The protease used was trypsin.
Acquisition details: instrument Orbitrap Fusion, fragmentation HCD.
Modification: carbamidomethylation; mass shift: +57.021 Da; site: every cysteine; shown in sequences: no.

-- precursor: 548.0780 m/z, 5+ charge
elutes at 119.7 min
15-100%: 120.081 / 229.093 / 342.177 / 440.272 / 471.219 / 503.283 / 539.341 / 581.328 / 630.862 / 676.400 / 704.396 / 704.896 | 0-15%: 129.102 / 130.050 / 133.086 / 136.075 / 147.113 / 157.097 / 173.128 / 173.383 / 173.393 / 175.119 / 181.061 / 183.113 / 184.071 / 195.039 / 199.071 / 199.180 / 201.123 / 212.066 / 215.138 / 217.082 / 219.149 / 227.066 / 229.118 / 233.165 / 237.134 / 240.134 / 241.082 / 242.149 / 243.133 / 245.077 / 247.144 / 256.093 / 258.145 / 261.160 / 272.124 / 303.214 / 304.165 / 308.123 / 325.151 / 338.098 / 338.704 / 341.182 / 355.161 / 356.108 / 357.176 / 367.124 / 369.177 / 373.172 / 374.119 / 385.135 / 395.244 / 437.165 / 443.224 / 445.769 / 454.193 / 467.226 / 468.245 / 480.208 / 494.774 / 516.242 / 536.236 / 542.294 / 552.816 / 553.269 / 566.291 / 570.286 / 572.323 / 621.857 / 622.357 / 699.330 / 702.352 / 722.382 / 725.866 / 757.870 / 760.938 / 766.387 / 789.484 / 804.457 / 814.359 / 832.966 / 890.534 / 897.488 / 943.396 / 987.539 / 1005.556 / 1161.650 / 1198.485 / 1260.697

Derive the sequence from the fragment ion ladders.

Charge 5+ and m/z 548.0780 put the neutral mass of the precursor at 2735.354 Da.

y fragments, read from the C-terminus, starting with one water and one proton (19.018):
y1 175.119: +156.101 = R
y2 303.214: +128.095 = K
y3 440.272: +137.058 = H
y4 539.341: +99.069 = V
y5 676.400: +137.059 = H
y6 789.484: +113.084 = L/I
y7 890.534: +101.050 = T
y8 1005.556: +115.022 = D
y? 1161.650: +156.094 = a mass that would fit R, or G + V
Remaining mass between the last y ion and MH+: 1574.71 = a stretch that the mass alone does not identify

Beginning at a proton (1.007), read the b ions from the N-terminus:
b2 229.093: +228.086 = a mass that would fit M + P, or N + N
b3 342.177: +113.084 = L/I
b4 471.219: +129.042 = E
b5 570.286: +99.067 = V
b6 699.330: +129.044 = E
b7 814.359: +115.029 = D
b8 943.396: +129.037 = E

Given the precursor mass, the b ion at 943.396 and the y ion at 1161.650 break bonds that are 632.32 apart: a stretch that the mass alone does not identify

What the steps support is (228.086 Da)LEVEDE(632.32 Da)(156.094 Da)DTLHVHKR; they leave the rest open. I and L are not distinguished.

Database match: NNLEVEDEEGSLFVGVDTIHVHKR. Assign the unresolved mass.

228.086: NN, 228.086 by calculation
632.32: EGSLFV, 632.317 by calculation
156.094: GV, 156.090 by calculation
Whole peptide: calculated 2735.351 Da, measured 2735.354.

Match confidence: 0.99
Peaks accounted for: 120.081 is F immonium, 129.102 is int(VG-CO), 157.097 is int(VG), 173.128 is int(SL-CO), 175.119 is y1, 183.113 is int(SL-H2O), 199.071 is int(DT-H2O), 201.123 is int(SL), 212.066 is b2-NH3, 215.138 is int(TI), 217.082 is int(DT), 219.149 is int(FV-CO), 227.066 is int(ED-H2O), 229.093 is b2, 229.118 is int(EV), 233.165 is int(LF-CO), 237.134 is int(HV), 240.134 is int(GSL-H2O), 243.133 is int(LE), 245.077 is int(ED), 247.144 is int(FV), 258.145 is int(GSL), 261.160 is int(LF), 272.124 is int(GVD), 303.214 is y2, 304.165 is int(FVG), 325.151 is b3-NH3, 338.704 is y5(2+), 342.177 is b3, 356.108 is int(EDE-H2O), 357.176 is int(NLE), 373.172 is int(GVDT), 374.119 is int(EDE), 395.244 is y6(2+), 440.272 is y3, 443.224 is a4, 445.769 is y7(2+), 454.193 is b4-NH3, 467.226 is int(DTIH), 471.219 is b4, 494.774 is y8-NH3(2+), 503.283 is y8(2+), 539.341 is y4, 542.294 is a5, 552.816 is y9(2+), 570.286 is b5, 572.323 is y10-H2O(2+), 581.328 is y10(2+), 621.857 is y11-H2O(2+), 622.357 is y11-H2O(2+) iso1, 630.862 is y11(2+), 676.400 is y5, 699.330 is b6, 704.396 is y12(2+), 704.896 is y12(2+) iso1, 760.938 is y13(2+), 789.484 is y6, 804.457 is y14(2+), 814.359 is b7, 832.966 is y15(2+), 890.534 is y7, 897.488 is y16(2+), 943.396 is b8, 987.539 is y8-H2O, 1005.556 is y8, 1161.650 is y10, 1198.485 is b11-H2O